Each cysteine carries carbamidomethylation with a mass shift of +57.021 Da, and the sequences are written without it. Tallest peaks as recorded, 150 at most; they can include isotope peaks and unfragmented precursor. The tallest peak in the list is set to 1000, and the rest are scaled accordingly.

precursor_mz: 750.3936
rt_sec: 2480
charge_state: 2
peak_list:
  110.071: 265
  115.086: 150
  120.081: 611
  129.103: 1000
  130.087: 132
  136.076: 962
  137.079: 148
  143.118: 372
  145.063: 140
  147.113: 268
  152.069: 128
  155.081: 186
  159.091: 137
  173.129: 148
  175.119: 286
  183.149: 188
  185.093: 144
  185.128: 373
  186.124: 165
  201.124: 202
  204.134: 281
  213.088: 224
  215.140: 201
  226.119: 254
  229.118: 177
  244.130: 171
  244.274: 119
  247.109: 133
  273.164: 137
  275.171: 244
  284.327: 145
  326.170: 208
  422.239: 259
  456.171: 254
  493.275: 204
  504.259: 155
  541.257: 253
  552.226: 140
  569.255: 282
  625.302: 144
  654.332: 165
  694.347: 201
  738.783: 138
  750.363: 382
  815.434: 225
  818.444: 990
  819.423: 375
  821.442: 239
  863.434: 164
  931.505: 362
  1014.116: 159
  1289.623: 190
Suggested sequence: LPDNELPEVAFAGK
Certainty: 99%
Modifications: none
Error: +3.9 ppm
Intensity explained: 42%
Backbone bonds with an ion: 9 of 13
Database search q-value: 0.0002
Organism: Anaerostipes caccae
Precursor neutral mass: 1498.773 Da
Annotated peaks: 120.08 imm F, 129.10 y1-H2O, 130.09 y1-NH3, 147.11 y1, 183.15 a2, 186.12 y2-H2O, 204.13 y2, 275.17 y3, 326.17 b3, 422.24 y4, 456.17 PDNE internal, 493.28 y5, 541.26 a5, 552.23 b5-NH3, 569.26 b5, 818.44 y8, 1289.62 y12

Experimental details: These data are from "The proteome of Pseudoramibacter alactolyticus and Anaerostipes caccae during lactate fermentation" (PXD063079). The study's record names Anaerostipes caccae and Pseudoramibacter alactolyticus. Mid-exponential cell pellets lysed by bead beating in deoxycholate/B-PER, TCA precipitation, reduction/alkylation, trypsin digestion, C18 tip cleanup; label-free nanoLC-MS/MS on Q Exactive, C18, positive mode, Top10 DDA. Cleavage enzyme: trypsin. Instrument: Q Exactive; fragmentation: HCD.